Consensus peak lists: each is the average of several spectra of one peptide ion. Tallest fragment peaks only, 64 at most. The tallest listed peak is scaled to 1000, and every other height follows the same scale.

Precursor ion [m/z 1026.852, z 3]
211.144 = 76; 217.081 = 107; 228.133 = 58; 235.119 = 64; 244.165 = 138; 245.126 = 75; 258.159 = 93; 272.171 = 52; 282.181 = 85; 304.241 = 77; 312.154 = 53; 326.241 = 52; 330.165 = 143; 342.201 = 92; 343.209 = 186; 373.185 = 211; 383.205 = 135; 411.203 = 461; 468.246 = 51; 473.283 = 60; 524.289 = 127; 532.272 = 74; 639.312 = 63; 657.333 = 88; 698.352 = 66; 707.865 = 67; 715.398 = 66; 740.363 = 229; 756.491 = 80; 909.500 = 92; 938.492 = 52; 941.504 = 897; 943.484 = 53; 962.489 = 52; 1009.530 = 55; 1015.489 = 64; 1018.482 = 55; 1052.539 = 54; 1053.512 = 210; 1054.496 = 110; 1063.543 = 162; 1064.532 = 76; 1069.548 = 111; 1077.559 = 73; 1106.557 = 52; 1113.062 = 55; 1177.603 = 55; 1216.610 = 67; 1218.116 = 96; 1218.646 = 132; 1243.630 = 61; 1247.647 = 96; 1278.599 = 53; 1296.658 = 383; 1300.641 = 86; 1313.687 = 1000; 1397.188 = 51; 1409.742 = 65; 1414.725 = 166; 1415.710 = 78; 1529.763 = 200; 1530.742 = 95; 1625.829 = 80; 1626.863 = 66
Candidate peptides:
* WVSLPGEGGHVDFAPN(deam)SEEEAIILEILR	60%
* something unlisted	40%
Assignments:
  258.159 a2
  373.185 b3
  468.246 b4-H2O
  707.865 y12 2+
  756.491 y6
  1216.610 b12-H2O
  1397.188 y26 2+
  1414.725 y12
  1415.710 y12 M+1
  1529.763 y13
  1530.742 y13 M+1
  1626.863 y14

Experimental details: The biological source of the sample is Escherichia coli. Fragmentation mode: HCD.